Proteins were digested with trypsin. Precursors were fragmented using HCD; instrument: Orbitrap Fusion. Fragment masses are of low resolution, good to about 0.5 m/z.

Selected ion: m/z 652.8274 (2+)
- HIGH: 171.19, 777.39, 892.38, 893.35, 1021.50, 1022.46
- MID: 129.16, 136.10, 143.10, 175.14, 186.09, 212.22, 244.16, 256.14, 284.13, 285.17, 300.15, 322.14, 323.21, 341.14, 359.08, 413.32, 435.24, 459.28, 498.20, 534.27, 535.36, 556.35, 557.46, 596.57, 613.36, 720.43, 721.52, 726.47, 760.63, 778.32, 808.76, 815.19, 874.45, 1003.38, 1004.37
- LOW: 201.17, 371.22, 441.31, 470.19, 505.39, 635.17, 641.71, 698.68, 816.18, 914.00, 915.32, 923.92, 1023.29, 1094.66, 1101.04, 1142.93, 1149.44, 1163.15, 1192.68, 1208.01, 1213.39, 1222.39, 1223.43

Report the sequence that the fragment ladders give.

The uncharged mass of the precursor at m/z 652.8274 (2+) is 1303.640 Da.

y ions, from the C-terminus, starting at water plus a proton (19.018):
y1 175.14: +156.12 = R
y2 322.14: +147.00 = F
y3 435.24: +113.10 = L/I
y4 534.27: +99.03 = V
y(n) 720.43: +186.16 = tentatively W, or A + D, or E + G, or S + V, order unknown
y(n) 777.39: +56.96 = G
y(n) 892.38: +114.99 = D
y(n) 1021.50: +129.12 = E
The gap from the last y ion to the whole peptide (MH+) is 283.15, which corresponds to tentatively P + W, order unknown

The b-ion series, read from the N-terminus, with a start of 1.007 (one proton):
b2 171.19: +170.18 = tentatively A + V, or G + L/I, order unknown
b3 284.13: +112.94 = L/I
b4 413.32: +129.19 = E

So far the sequence reads (170.18 Da)LEDG(186.16 Da)VLFR, with masses in place of the unread parts. Any L could be I.

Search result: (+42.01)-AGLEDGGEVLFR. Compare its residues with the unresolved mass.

(+42.01)-AG accounts for the 170.18 gap (calc. 170.069).
GE accounts for the 186.16 gap (calc. 186.064).
The peptide's calculated mass is 1303.641 Da.

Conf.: almost certain, 99%
Identified fragments: [(143.10, "a2"), (171.19, "b2"), (175.14, "y1"), (256.14, "a3"), (284.13, "b3"), (322.14, "y2"), (413.32, "b4"), (435.24, "y3"), (534.27, "y4"), (535.36, "y4+i"), (596.57, "y11^2"), (720.43, "y6"), (721.52, "y6+i"), (777.39, "y7"), (778.32, "y7+i"), (874.45, "y8-H2O"), (892.38, "y8"), (893.35, "y8+i"), (1021.50, "y9")]